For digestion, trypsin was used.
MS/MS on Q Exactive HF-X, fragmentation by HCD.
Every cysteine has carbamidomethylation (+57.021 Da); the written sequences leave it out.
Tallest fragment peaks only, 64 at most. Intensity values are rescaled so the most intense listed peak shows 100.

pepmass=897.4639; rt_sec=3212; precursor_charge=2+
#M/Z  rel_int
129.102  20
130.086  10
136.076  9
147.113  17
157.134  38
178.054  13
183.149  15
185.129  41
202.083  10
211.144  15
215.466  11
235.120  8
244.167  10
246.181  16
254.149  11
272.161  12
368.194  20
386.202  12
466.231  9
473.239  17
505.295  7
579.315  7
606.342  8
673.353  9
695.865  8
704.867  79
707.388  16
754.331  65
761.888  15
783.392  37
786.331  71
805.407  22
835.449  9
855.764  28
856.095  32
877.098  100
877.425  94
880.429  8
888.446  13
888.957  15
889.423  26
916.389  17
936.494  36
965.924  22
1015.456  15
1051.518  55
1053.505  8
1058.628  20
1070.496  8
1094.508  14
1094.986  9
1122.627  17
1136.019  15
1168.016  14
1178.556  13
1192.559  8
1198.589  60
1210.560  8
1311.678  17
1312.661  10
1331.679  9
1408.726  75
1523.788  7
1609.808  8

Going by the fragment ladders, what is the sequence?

The precursor at m/z 897.4639 with charge 2+ has a neutral mass of 1792.913 Da.

y series, read from the C-terminus, beginning at water plus a proton (19.018):
y1 147.113: +128.095 = K
y 505.295: +358.182 = a stretch of undetermined residues
y 606.342: +101.047 = T
y 707.388: +101.046 = T
y 835.449: +128.061 = Q
y 936.494: +101.045 = T
y 1051.518: +115.024 = D
y 1198.589: +147.071 = F
y 1311.678: +113.089 = L/I
y 1408.726: +97.048 = P
y 1609.808: +201.082 = a gap that may be N + S (this step gives no order)
What remains between the final y ion and the whole peptide (MH+)? 184.11 = a gap that may be A + L/I (this step gives no order)

b series | from N-terminus | start H+ (1.007):
b2 185.129: +184.122 = a gap that may be A + L/I (this step gives no order)
b3 272.161: +87.032 = S
b4 386.202: +114.041 = N

These singly charged ions give only part of the sequence: {184.122}SNPLFDTQTT{358.182}K. Mass does not tell L from I, so L stands for either.

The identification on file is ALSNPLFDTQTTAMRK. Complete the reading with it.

- AL: calculated 184.121, observed 184.122
- AMR: calculated 358.179, observed 358.182
Its calculated mass is 1792.914 Da, and the precursor gives 1792.913.

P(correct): 0.99
Peak identities: y1-H2O (129.102) | y1-NH3 (130.086) | y1 (147.113) | a2 (157.134) | int. PL-CO (183.149) | b2 (185.129) | int. SN (202.083) | int. PL (211.144) | a3 (244.167) | b3-H2O (254.149) | b3 (272.161) | b4-H2O (368.194) | b4 (386.202) | b5-NH3 (466.231) | int. PLFD (473.239) | y4 (505.295) | b6-NH3 (579.315) | y5 (606.342) | y12-H2O^2 (695.865) | y12^2 (704.867) | y6 (707.388) | y13^2 (761.888) | y14^2 (805.407) | y7 (835.449) | prec-NH3^2 (888.957) | y8 (936.494) | y9 (1051.518) | y10 (1198.589) | y11 (1311.678) | y12 (1408.726) | y14 (1609.808)